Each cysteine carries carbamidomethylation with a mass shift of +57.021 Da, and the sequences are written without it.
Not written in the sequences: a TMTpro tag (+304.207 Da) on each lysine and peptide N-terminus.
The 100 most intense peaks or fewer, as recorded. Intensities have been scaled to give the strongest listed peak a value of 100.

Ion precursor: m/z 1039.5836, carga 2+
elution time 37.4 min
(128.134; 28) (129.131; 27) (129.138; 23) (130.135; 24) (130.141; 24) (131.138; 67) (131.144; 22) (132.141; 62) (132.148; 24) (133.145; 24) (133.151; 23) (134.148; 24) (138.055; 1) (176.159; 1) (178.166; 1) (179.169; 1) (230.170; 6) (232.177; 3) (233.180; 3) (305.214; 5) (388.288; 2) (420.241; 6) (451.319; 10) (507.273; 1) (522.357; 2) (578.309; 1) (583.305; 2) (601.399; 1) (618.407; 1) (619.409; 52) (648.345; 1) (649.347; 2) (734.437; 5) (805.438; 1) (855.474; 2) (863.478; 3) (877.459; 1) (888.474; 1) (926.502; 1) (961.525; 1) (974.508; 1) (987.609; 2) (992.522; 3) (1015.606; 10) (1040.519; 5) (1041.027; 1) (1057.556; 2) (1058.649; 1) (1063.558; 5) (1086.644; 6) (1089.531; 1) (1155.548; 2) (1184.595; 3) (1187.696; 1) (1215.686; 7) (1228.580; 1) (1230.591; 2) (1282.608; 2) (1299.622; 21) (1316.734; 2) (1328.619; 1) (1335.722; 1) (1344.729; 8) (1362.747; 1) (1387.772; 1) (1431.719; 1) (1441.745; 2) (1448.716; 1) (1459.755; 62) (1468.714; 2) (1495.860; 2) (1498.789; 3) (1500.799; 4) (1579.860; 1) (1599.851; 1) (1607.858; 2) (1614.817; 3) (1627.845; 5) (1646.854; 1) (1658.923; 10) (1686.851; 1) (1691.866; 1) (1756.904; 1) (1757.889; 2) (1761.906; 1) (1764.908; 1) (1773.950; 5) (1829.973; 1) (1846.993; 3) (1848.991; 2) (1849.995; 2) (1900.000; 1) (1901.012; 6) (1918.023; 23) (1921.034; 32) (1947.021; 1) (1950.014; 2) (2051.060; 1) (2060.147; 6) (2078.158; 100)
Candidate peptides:
1) DYKAEEDPAK - 0.99
Modifications: only the fixed ones | Elemental formula: C74[13C]21H151N15[15N]6O29 | Monoisotopic mass: 2077.1513 Da | Explained intensity: 79% | Organism: Rattus norvegicus | Order taken from the database: none
What each peak is: {"128.134": "tag reporter", "129.131": "tag reporter", "129.138": "tag reporter", "130.135": "tag reporter", "130.141": "tag reporter", "131.138": "tag reporter", "131.144": "tag reporter", "132.141": "tag reporter", "132.148": "tag reporter", "133.145": "tag reporter", "133.151": "tag reporter", "134.148": "tag reporter", "305.214": "cleaved tag", "420.241": "b1", "451.319": "y1", "522.357": "y2", "583.305": "b2", "601.399": "y3-H2O", "619.409": "y3", "734.437": "y4", "863.478": "y5", "974.508": "y6-H2O", "987.609": "a3", "992.522": "y6", "1015.606": "b3", "1058.649": "a4", "1063.558": "y7", "1086.644": "b4", "1187.696": "a5", "1215.686": "b5", "1316.734": "a6", "1344.729": "b6", "1441.745": "b7-H2O", "1459.755": "b7", "1495.860": "y8", "1599.851": "a9", "1627.845": "b9", "1658.923": "y9", "2078.158": "precursor"}

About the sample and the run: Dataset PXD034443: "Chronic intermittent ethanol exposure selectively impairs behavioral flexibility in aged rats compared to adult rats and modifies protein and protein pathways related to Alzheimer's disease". Taxon: Rattus norvegicus. Experimental condition: material: hippocampus; time: aged (70 weeks old at start); tmt mix: ethanol gavage and water gavage rats; fraction: 20. Digestion protease: trypsin. Data were collected on Q Exactive HF.